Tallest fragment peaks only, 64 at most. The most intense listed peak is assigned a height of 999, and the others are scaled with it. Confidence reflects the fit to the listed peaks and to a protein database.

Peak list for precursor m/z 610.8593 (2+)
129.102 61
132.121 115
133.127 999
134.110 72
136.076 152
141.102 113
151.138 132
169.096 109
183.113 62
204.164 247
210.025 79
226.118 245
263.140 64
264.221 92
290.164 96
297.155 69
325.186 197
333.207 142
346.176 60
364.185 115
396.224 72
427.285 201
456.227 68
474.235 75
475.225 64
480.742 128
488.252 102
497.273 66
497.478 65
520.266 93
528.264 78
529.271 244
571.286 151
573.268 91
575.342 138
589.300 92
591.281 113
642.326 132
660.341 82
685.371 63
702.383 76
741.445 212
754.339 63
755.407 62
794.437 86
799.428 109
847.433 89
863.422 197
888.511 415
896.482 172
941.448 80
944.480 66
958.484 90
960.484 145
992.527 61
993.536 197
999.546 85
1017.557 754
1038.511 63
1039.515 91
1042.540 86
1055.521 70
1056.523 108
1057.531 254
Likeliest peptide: AK[Label:2H(4)]EFTNVYIK[Label:2H(4)] (confidence 99%)
Mods: a SILAC label on K2 and a SILAC label on K10; Elemental formula: C57H81[2H]8N13O16; Calculated monoisotopic mass: 1219.7052 Da; Intensity explained: 42%; Bond coverage: 7 of 9; Residues whose order the peaks leave open: T5-V7
Marked peaks: 133.127 -> y(1)-H2O; 134.110 -> y(1)-NH3; 136.076 -> imm Y; 151.138 -> y(1); 204.164 -> b(2); 264.221 -> y(2); 333.207 -> b(3); 427.285 -> y(3); 575.342 -> y(9)^2+; 741.445 -> y(6); 794.437 -> b(7); 888.511 -> y(7); 999.546 -> y(8)-H2O; 1017.557 -> y(8)

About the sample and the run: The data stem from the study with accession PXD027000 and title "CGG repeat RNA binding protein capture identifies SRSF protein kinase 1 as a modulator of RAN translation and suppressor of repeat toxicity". Source species: Homo sapiens. Sample details: strain: HEK293T; material: cells; extract: FLAG pull-down of PP7-tagged RNA. Protease: trypsin. Measured on Orbitrap Fusion (HCD).